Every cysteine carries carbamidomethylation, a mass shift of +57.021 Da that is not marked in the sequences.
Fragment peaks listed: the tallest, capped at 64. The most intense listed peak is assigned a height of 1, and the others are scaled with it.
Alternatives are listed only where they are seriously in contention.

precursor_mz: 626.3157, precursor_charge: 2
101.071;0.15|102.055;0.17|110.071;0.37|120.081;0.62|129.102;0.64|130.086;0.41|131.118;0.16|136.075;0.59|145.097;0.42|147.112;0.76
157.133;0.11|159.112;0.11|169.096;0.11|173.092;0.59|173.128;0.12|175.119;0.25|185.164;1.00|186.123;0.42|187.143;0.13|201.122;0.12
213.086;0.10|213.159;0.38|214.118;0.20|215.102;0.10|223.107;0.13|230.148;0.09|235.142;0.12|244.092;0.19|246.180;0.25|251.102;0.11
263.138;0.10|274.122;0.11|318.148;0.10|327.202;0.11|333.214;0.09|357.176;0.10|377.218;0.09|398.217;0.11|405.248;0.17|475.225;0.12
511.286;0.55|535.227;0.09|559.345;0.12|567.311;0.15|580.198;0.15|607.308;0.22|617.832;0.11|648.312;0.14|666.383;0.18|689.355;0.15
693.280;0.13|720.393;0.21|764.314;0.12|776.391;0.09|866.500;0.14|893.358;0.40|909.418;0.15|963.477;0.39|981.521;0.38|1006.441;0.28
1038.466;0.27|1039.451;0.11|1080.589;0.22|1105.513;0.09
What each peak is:
- 147.11: y1+ +K
- 246.18: y2+ +V
- 559.35: y5+ +AEL
- 405.25: y7++ +HL
- 511.29: y9++ +PD
- 580.20: b5+
- 693.28: b6+ +L
- 764.31: b7+ +A
- 893.36: b8+ +E
- 1006.44: b9+ +L
- 1105.51: b10+ +V
- 129.10: y1-H2O+
- 130.09: y1-NH3+
- 102.06: immonium E
- 110.07: immonium H
Matches: {"(fo)-SDPDHLAELVK": 0.55, "S(fo)DPDHLAELVK": 0.25, "another sequence or form": 0.20}
The site of the modification is ambiguous.

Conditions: The sample was prepared from Homo sapiens. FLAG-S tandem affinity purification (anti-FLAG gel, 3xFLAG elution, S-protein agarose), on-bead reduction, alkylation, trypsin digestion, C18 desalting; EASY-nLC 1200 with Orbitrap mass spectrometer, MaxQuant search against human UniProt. The sample: material: cells; treatment: bait: FLAG-S-USP46; extract: tandem affinity purification (anti-FLAG then S-protein). Digest: trypsin. The mass spectrometer used was Q Exactive, with HCD as the fragmentation method.